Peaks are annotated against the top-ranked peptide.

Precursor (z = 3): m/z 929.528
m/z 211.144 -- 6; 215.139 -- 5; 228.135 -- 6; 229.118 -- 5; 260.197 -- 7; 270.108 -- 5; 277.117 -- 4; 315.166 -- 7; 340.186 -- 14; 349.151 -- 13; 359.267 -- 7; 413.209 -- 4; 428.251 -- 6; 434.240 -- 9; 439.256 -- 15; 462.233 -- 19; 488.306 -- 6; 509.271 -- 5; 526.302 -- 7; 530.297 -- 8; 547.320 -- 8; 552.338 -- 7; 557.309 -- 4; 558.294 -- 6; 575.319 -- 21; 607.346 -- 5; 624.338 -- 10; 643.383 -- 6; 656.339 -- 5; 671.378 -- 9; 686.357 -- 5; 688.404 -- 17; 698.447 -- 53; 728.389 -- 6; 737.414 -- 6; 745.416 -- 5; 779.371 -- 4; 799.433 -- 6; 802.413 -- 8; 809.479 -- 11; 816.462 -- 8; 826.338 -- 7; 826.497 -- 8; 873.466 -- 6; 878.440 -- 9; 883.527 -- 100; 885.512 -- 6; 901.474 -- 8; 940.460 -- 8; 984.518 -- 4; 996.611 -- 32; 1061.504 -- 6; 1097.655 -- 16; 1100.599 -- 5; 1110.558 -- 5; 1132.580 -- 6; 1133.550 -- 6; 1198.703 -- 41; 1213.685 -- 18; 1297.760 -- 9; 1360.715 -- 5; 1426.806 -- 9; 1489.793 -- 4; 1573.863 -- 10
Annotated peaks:
211.144 int PL
215.139 int TL
228.135 int NL
229.118 int EV
260.197 y2
277.117 int FE
315.166 int SNL
340.186 int PLE
349.151 b3
359.267 y3
428.251 int SNLL
434.240 a4
439.256 int PLEV
462.233 b4
488.306 y4
547.320 a5
552.338 int PLEVI
557.309 b5-18
558.294 b5-17
575.319 b5
671.378 b6-17
688.404 b6
698.447 y6
728.389 b7-17
745.416 b7
799.433 b8-17
809.479 y7-17
816.462 b8
826.497 y7
873.466 b9
883.527 y8
996.611 y9
1097.655 y10
1100.599 b11
1198.703 y11
1213.685 b12
1297.760 y12
1426.806 y13
1489.793 b14
1573.863 y14
First choice: FSNLLLGAGLNLFEVTTLGQPLEVIK
Est. probability: 0.99
Chemical formula: C130H212N30O37
Calculated monoisotopic mass: 2785.5630 Da
Bonds covered: 20 of 25
Source protein: Mitochondrial DNA replication protein YHM2 (SMACR_02400, A0A8S8ZH28)
Species: Sordaria macrospora
Observed mass: 2785.562 Da
Order taken from the database: F1-N3, L10-N11, P21-L22, I25-K26

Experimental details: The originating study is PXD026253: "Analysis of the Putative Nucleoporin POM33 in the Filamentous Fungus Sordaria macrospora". Species: Sordaria macrospora. Sample details: material: mycelium; medium: biomalt maize medium (BMM), liquid; time: 3 days growth; extract: anti-TagRFP-T pulldown, in-gel tryptic digest. The protease here was trypsin. What were the spectra measured on? Q Exactive HF. Where isotope peaks gave a fragment's charge, it was converted to its singly charged m/z.